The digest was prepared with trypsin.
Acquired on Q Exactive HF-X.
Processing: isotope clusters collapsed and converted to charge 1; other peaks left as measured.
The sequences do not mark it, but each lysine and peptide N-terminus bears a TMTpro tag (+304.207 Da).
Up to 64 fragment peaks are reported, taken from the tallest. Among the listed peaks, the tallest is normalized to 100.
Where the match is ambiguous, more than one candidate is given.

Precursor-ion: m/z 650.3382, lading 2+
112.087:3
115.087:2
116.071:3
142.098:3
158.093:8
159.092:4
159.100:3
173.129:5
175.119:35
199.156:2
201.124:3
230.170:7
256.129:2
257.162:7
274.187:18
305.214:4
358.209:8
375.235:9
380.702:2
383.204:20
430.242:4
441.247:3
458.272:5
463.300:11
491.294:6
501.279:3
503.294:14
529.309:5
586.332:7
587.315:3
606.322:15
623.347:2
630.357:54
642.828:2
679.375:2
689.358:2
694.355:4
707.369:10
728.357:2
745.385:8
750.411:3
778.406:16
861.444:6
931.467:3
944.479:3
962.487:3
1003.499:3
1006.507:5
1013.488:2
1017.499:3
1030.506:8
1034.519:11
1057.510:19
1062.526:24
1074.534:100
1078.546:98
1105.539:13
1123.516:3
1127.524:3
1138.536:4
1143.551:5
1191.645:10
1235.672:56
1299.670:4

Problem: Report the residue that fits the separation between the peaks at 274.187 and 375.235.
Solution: Gap 101.048: threonine (T), residue mass 101.048.

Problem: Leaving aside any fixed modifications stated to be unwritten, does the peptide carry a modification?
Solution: Yes, the peptide is modified: oxidation on M5.

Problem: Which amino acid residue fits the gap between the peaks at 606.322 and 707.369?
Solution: Gap: 101.047 | Match: threonine (T) | Residue mass: 101.048

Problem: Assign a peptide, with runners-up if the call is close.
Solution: WDTAM(ox)TVR 99%

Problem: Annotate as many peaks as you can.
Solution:
112.087  imm(R-17)
158.093  y1-17
159.092  imm(W)
175.119  y1
257.162  y2-17
274.187  y2
305.214  whole tag
358.209  y3-17
375.235  y3
458.272  y4-64
463.300  a1
491.294  b1
529.309  y5-64
606.322  b2
630.357  y6-64
679.375  a3
689.358  b3-18
694.355  y6
707.369  b3
745.385  y7-64
750.411  a4
778.406  b4
861.444  b5-64
962.487  b6-64
1299.670  parent

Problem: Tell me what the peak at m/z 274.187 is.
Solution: mz=274.187; ion=y2; description=the last 2 residues (VR), charge 1+

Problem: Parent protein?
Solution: Titin (TTN, Q8WZ42), residues 14164 to 14171.

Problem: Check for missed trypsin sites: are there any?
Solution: No site was missed.

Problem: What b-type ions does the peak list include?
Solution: b1, b2, b3 and b4.